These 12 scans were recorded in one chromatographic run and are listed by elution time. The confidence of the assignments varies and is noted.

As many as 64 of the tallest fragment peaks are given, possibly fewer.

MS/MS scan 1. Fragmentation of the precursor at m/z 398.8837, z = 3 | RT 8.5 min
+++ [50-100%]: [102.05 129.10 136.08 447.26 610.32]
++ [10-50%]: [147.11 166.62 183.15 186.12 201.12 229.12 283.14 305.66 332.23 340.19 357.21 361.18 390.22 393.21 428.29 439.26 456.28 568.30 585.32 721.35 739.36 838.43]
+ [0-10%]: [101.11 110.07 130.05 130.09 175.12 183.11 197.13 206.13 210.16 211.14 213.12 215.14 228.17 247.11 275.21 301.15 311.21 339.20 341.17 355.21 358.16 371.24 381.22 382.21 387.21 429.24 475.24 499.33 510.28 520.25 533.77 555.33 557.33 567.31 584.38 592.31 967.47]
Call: KVEVEYDGKK
ID confidence: near certain
Bond coverage: 9 of 9
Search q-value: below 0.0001
Protein match: DNA gyrase subunit B (gyrB, B2URM5)
Protein positions: 267-276
Peak annotations: y1 = 147.11, y2 = 275.21, y3 = 332.23, y3^2 = 166.62, y4 = 447.26, y5 = 610.32, y5^2 = 305.66, y6 = 739.36, y7 = 838.43, y8 = 967.47, y9^2 = 533.77, b2 = 228.17, b3 = 357.21, b4 = 456.28, b5 = 585.32, y1-18 = 129.10, y1-17 = 130.09, y4-18 = 429.24, y5-18 = 592.31, y6-18 = 721.35, y6-18^2 = 361.18, y8-18^2 = 475.24, b2-18 = 210.16, b2-17 = 211.14, b3-18 = 339.20, b3-17 = 340.19, b4-17 = 439.26, b5-18 = 567.31, b5-17 = 568.30, a1 = 101.11, a4 = 428.29, a5 = 557.33, precursor-17^3 = 393.21, internal GK = 186.12, internal VE-28 = 201.12, internal VE = 229.12, internal DGK = 301.15, internal EVE = 358.16, immonium E = 102.05, immonium Y = 136.08

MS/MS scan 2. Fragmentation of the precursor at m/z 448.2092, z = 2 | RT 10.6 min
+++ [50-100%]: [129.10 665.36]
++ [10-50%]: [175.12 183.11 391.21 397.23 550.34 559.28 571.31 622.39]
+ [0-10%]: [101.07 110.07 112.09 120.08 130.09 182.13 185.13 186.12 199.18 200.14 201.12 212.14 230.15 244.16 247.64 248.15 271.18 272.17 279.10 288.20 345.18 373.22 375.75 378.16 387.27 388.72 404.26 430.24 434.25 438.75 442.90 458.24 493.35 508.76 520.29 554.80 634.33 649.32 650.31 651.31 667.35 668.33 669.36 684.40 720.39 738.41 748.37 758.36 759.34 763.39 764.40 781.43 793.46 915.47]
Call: M(ox)NNFTPR
ID confidence: very likely
Bond coverage: 6 of 6
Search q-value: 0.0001
Protein match: ATPase AAA-2 domain protein (Amuc_0059, B2ULB6)
Protein positions: 1-7
Peak annotations: y1 = 175.12, y2 = 272.17, y3 = 373.22, y4 = 520.29, y5 = 634.33, y6 = 748.37, immonium R-17 = 112.09, immonium F = 120.08
Looks chimeric with: QVTTCQLHMRK, charge 3, m/z 448.90; its peaks: y3 = 434.25, y4 = 571.31, y5 = 684.40, y7 = 915.47

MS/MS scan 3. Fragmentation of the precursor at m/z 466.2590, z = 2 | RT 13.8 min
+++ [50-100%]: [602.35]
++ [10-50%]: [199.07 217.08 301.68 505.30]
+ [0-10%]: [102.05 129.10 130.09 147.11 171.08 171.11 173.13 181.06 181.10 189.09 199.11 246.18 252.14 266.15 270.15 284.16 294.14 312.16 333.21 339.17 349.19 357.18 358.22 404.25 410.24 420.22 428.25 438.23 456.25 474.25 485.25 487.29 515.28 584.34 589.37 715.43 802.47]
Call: ESIPTASVK
ID confidence: near certain
Bond coverage: 8 of 8
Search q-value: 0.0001
Protein match: Large ribosomal subunit protein uL14 (rplN, B2UMS9)
Protein positions: 44-52
Peak annotations: y1 = 147.11, y2 = 246.18, y3 = 333.21, y4 = 404.25, y5 = 505.30, y6 = 602.35, y6^2 = 301.68, y7 = 715.43, y7^2 = 358.22, y8 = 802.47, b2 = 217.08, y1-18 = 129.10, y1-17 = 130.09, y5-18 = 487.29, y6-18 = 584.34, b2-18 = 199.07, b3-18 = 312.16, a1 = 102.05, a2 = 189.09, internal PT-28 = 171.11, internal PT-18 = 181.10, internal PT = 199.11, internal PTA-18 = 252.14, internal PTA = 270.15, internal PTAS = 357.18, internal PTASV = 456.25

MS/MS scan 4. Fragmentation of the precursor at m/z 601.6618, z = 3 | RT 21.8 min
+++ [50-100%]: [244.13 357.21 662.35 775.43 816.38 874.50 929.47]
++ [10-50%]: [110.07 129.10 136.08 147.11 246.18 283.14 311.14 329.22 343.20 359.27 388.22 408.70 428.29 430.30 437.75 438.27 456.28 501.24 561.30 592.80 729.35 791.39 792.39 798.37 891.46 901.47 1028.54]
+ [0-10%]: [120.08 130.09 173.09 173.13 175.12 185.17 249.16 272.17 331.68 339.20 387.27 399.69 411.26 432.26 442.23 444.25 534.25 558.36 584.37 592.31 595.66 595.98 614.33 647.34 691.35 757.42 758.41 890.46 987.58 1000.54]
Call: NRTEIDSIVLTEREK
ID confidence: near certain
Bond coverage: 10 of 14
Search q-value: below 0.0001
Protein match: non-specific serine/threonine protein kinase (Amuc_1421, B2UKX1)
Protein positions: 595-609
Peak annotations: y1 = 147.11, y3 = 432.26, y4 = 561.30, y5 = 662.35, y5^2 = 331.68, y6 = 775.43, y6^2 = 388.22, y7 = 874.50, y7^2 = 437.75, y8 = 987.58, b4 = 501.24, b5 = 614.33, b6 = 729.35, b7 = 816.38, b7^2 = 408.70, b8 = 929.47, b9 = 1028.54, y1-18 = 129.10, y1-17 = 130.09, y6-18 = 757.42, y6-17 = 758.41, b7-18 = 798.37, b7-18^2 = 399.69, a8 = 901.47, a9 = 1000.54, precursor-18^3 = 595.66, precursor-17^3 = 595.98

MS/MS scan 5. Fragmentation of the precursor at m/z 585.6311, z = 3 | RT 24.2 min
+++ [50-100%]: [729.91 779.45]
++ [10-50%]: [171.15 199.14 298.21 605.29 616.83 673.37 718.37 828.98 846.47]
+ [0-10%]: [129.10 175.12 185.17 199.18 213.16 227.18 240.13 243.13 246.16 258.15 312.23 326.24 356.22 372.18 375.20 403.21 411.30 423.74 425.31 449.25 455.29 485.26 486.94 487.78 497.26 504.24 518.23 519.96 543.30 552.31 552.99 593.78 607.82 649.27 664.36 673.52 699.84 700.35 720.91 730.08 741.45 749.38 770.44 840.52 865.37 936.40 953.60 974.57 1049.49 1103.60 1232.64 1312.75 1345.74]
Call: EKLPTHIACIMDGNGR
ID confidence: very likely
Bond coverage: 10 of 15
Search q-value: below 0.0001
Protein match: Isoprenyl transferase (Amuc_1193, B2URD3)
Protein positions: 7-22
Peak annotations: y1 = 175.12, y4 = 403.21, y5 = 518.23, y6 = 649.27, y8 = 865.37, y9 = 936.40, y10 = 1049.49, y11^2 = 593.78, y14^2 = 749.38, b2 = 258.15, b9^2 = 497.26, b2-18 = 240.13, b5-17 = 552.31
Looks chimeric with: VVVLLEEKKLTEEAR, charge 3, m/z 586.01; its peaks: b2 = 199.14, y2 = 246.16, b3 = 298.21, y3 = 375.20, b4 = 411.30, y4 = 504.24, y5 = 605.29, y6 = 718.37, y7 = 846.47, y8 = 974.57, y9 = 1103.60, y10 = 1232.64, y11 = 1345.74

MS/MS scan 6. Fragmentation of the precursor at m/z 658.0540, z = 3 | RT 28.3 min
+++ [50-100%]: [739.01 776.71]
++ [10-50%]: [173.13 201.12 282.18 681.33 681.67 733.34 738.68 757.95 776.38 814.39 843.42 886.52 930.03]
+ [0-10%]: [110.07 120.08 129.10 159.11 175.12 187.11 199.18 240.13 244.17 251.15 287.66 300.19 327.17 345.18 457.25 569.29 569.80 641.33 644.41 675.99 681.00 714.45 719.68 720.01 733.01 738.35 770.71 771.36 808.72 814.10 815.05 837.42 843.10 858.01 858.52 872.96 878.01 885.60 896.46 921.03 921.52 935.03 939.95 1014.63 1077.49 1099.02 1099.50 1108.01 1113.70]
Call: LSGSISNSIVEKINGVKVK
ID confidence: near certain
Bond coverage: 9 of 18
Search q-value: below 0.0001
Protein match: 2-alkenal reductase (Amuc_0669, B2UPX1)
Protein positions: 434-452
Peak annotations: y6 = 644.41, y8 = 885.60, y9 = 1014.63, y10 = 1113.70, y14^2 = 757.95, y16^2 = 858.01, y17^2 = 886.52, y18^2 = 930.03, b2 = 201.12, b4 = 345.18, y1-18 = 129.10, y17-17^2 = 878.01, y18-18^2 = 921.03, y18-17^2 = 921.52, b3-18 = 240.13, b4-18 = 327.17, a2 = 173.13, internal SIV-18 = 282.18, internal SIV = 300.19

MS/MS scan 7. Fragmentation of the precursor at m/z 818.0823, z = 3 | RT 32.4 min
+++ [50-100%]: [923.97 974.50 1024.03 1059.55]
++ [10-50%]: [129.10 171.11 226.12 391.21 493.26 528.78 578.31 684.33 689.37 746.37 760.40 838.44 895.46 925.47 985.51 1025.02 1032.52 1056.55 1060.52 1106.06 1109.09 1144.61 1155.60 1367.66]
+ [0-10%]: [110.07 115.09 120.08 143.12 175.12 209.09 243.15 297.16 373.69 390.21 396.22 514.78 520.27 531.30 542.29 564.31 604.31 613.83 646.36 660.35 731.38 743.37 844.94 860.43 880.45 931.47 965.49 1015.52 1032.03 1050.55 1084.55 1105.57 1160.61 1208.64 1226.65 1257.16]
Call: NKFDVPATVLTIEYDPNRTCR
ID confidence: very likely
Bond coverage: 6 of 20
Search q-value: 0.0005
Protein match: Large ribosomal subunit protein uL2 (rplB, B2UMT7)
Protein positions: 70-90
Peak annotations: y1 = 175.12, y6 = 746.37, y6^2 = 373.69, y17^2 = 974.50, b2 = 243.15, b3 = 390.21, b5 = 604.31, y17-18^2 = 965.49, b2-17 = 226.12, immonium F = 120.08
Looks chimeric with: KNGLEFAPQAVAVTGTGSRLDKTAEAEGWLR, charge 4, m/z 818.93; its peaks: y4 = 531.30, b5 = 542.29, y6 = 731.38, b7 = 760.40, y7 = 860.43, y8 = 931.47, b9 = 985.51, y9 = 1032.52, b10 = 1056.55, y10 = 1160.61, b12 = 1226.65

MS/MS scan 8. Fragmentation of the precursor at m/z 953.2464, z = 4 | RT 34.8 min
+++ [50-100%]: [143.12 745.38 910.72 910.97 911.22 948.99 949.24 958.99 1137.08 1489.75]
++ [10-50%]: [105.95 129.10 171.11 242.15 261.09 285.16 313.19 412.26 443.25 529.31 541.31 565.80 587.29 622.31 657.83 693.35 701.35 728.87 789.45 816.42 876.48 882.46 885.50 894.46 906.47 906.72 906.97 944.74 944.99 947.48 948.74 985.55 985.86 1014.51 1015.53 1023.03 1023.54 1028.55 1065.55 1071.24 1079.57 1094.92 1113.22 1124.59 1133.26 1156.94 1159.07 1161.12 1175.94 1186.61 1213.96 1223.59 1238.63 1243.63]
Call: GINGADAQEALDRVGITVNKNAIPFDTGSPMKPSGIR
ID confidence: very likely
Bond coverage: 13 of 36
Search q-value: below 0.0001
Protein match: Serine hydroxymethyltransferase (glyA, B2UM06)
Protein positions: 470-506
Peak annotations: y5 = 529.31, y8 = 885.50, y8^2 = 443.25, y11^2 = 565.80, y14 = 1489.75, y14^2 = 745.38, y17^2 = 894.46, y19^2 = 1015.53, y29^3 = 1028.55, y30^3 = 1071.24, y31^3 = 1094.92, y32^3 = 1133.26, y33^3 = 1156.94, y34^3 = 1175.94, y35^3 = 1213.96, y35^4 = 910.72, b2 = 171.11, b3 = 285.16, b23^2 = 1161.12, b18-17^2 = 882.46, a2 = 143.12, precursor-18^4 = 948.74, precursor-17^4 = 948.99, y35^4 M+1 = 910.97, y35^4 M+2 = 911.22, precursor-17^4 M+1 = 949.24
Looks chimeric with: VAAAVETSDKEAAAAAYNTFSSAVDKAAK, charge 3, m/z 953.14; its peaks: b3 = 242.15, b4 = 313.19, b5 = 412.26, y8 = 789.45, y9 = 876.48

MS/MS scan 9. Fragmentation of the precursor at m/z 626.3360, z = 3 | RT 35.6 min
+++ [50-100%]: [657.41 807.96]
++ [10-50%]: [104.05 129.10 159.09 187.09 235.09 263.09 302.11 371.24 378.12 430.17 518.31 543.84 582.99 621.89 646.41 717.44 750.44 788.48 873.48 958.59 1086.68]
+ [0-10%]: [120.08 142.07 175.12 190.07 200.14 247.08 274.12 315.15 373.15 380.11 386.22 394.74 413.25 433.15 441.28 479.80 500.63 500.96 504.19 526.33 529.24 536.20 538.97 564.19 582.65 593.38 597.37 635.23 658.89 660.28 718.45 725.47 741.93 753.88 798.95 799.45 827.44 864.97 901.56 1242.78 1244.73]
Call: MMDWAGVKGLAAKFPVR
ID confidence: near certain
Bond coverage: 15 of 16
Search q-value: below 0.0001
Protein match: Tetratricopeptide repeat protein (Amuc_0543, B2UP11)
Protein positions: 131-147
Peak annotations: y1 = 175.12, y3 = 371.24, y4 = 518.31, y5 = 646.41, y6 = 717.44, y7 = 788.48, y7^2 = 394.74, y8 = 901.56, y9 = 958.59, y9^2 = 479.80, y10 = 1086.68, y10^2 = 543.84, y11^2 = 593.38, y12 = 1242.78, y12^2 = 621.89, y13^2 = 657.41, y14^2 = 750.44, y14^3 = 500.63, y15^2 = 807.96, y15^3 = 538.97, y16^2 = 873.48, y16^3 = 582.65, b2 = 263.09, b3 = 378.12, b4 = 564.19, b5 = 635.23, b14^2 = 753.88, y14-17^2 = 741.93, y15-18^2 = 798.95, y15-17^2 = 799.45, y16-17^2 = 864.97, a2 = 235.09, a4 = 536.20, internal AK = 200.14, internal MD = 247.08, internal DW-28 = 274.12, internal DW = 302.11, internal WAG = 315.15, internal DWA = 373.15, internal DWAG = 430.17, internal MDW = 433.15, internal MDWA = 504.19, immonium M = 104.05, immonium F = 120.08, immonium W = 159.09, y14^3 M+1 = 500.96, y16^3 M+1 = 582.99

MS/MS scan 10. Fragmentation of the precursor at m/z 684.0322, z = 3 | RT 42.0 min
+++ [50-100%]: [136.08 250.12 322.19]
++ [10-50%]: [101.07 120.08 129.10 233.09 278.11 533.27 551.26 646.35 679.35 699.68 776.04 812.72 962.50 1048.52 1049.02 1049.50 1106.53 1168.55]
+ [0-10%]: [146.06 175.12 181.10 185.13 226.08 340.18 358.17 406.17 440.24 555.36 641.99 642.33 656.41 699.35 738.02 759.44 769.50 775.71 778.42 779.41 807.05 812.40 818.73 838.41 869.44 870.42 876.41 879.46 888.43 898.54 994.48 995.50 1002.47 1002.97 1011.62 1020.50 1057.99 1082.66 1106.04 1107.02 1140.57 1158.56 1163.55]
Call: GVSFDVGKGELMALIGGSGAGK
ID confidence: toss-up
Peak annotations: y7 = 533.27, y8 = 646.35, y9 = 759.44, b16-17^2 = 779.41, b19-18^2 = 879.46, a2 = 129.10, immonium F = 120.08
Looks chimeric with: IAVALELTGPLLR, charge 2, m/z 683.43; its peaks: y1 = 175.12, b2 = 185.13, y5 = 555.36, y6 = 656.41, y7 = 769.50, y8 = 898.54, y9 = 1011.62, y10 = 1082.66

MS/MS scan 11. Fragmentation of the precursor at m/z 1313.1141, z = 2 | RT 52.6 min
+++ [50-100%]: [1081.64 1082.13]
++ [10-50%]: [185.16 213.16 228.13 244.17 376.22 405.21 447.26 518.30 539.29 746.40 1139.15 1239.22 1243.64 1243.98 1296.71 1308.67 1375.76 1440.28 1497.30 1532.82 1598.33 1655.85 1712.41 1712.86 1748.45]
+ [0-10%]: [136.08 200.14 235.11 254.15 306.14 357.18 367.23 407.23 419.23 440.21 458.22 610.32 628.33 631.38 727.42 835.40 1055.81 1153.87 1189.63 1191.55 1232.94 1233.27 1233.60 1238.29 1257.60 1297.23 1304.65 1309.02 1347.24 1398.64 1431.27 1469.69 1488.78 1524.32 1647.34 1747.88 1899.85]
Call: NIETVAVETAEAYSHIMETEYPK
ID confidence: very likely
Bond coverage: 6 of 22
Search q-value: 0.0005
Protein match: YbjN domain-containing protein (Amuc_1940, B2UNN7)
Protein positions: 129-151
Peak annotations: y2 = 244.17, y3 = 407.23, b2 = 228.13, b3 = 357.18, b4 = 458.22, b6 = 628.33, b21^2 = 1191.55, b4-18 = 440.21, b5-18 = 539.29, b6-18 = 610.32, a2 = 200.14, immonium Y = 136.08

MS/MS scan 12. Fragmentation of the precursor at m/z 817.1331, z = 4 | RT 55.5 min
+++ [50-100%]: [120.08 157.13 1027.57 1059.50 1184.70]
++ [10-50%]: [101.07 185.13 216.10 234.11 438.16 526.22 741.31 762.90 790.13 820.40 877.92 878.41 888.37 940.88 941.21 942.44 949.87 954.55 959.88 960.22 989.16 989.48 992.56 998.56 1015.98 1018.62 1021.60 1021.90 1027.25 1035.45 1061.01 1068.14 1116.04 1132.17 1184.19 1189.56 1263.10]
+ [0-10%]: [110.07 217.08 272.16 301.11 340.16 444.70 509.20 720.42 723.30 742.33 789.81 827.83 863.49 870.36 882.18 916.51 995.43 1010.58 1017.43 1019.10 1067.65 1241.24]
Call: QGDPGASQFFISFEDDLMRNFGAAERMTK
ID confidence: very likely
Bond coverage: 11 of 28
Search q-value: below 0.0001
Protein match: Protein translocase subunit SecA (secA, B2UPV6)
Protein positions: 722-750
Peak annotations: y13^2 = 762.90, y14^2 = 820.40, y15^2 = 877.92, y16^2 = 942.44, y17^2 = 1015.98, y18^2 = 1059.50, y19^2 = 1116.04, y20^2 = 1189.56, y21^2 = 1263.10, b3 = 301.11, b6 = 526.22, b8 = 741.31, b9 = 888.37, b10 = 1035.45, b5-17 = 438.16, b6-17 = 509.20, b8-18 = 723.30, b10-18 = 1017.43, a1 = 101.07, internal GAS = 216.10, immonium F = 120.08

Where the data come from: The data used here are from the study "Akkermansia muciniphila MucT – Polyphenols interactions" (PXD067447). The sample was sourced from Akkermansia muciniphila ATCC BAA-835. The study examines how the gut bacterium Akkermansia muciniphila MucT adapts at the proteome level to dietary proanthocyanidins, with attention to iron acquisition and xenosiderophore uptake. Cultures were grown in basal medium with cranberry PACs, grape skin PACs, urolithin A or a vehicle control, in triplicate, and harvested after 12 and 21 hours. Experimental condition: strain: MucT (ATCC BAA-835); material: cells; medium: basal medium; treatment: vehicle control; time: 12 h. Proteolytic enzyme: trypsin. Acquisition: HCD on Orbitrap Exploris 480.